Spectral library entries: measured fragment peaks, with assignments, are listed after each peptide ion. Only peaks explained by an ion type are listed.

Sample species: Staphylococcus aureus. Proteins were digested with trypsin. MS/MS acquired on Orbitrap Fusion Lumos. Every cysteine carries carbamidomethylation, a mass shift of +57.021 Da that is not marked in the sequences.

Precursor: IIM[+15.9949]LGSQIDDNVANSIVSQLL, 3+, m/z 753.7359
132.101 <24>[y1+]  199.180 <31>[a2+]  227.175 <29>[b2+]  245.185 <36>[y2+]
255.109 <22>[int(GSQ-H2O)]  273.120 <17>[int(GSQ)]  297.156 <15>[int(NSI-H2O)]  315.166 <33>[int(NSI)]
374.210 <100>[b3+]  487.298 <30>[b4+]  544.314 <26>[b5+]  742.379 <18>[b7-NH3+]
759.403 <48>[b7+]  1216.596 <50>[b11+]  1315.651 <34>[b12+]
P(correct): 0.99

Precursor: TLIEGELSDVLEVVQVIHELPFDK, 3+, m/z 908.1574
120.080 <10>[F immonium]  129.102 <9>[y1-H2O+]  147.112 <14>[y1+]  187.143 <100>[a2+]
215.138 <94>[b2+]  243.133 <31>[int(IE)]  300.153 <11>[int(IEG)]  429.196 <12>[int(IEGE)]
506.261 <81>[y4+]  619.340 <17>[y5+]  748.387 <14>[y6+]  885.442 <32>[y7+]
998.528 <42>[y8+]  1097.598 <22>[y9+]  1225.658 <20>[y10+]  1324.729 <75>[y11+]
1423.797 <32>[y12+]  1552.828 <26>[y13+]
P(correct): 0.99

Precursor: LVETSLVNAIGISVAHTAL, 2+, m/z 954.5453
185.164 <74>[a2+]  201.123 <18>[int(SL)]  213.159 <56>[b2+]  310.149 <16>[int(AHT)]
342.202 <16>[b3+]  423.233 <33>[y4-H2O+]  441.246 <49>[y4+]  494.266 <35>[y5-H2O+]
512.276 <75>[y5+]  530.281 <30>[b5+]  611.355 <15>[y6+]  625.353 <21>[b6-H2O+]
643.370 <16>[b6+]  680.367 <17>[y7-H2O+]  698.380 <59>[y7+]  850.478 <43>[y9-H2O+]
868.487 <92>[y9+]  927.502 <22>[b9+]  981.569 <51>[y10+]  1052.605 <34>[y11+]
1080.604 <14>[b11-NH3+]  1148.644 <18>[y12-H2O+]  1149.627 <26>[y12-NH3+]  1166.651 <100>[y12+]
1248.700 <16>[y13-NH3+]  1265.721 <50>[y13+]  1378.787 <27>[y14+]  1465.846 <21>[y15+]
1566.880 <23>[y16+]
P(correct): 0.99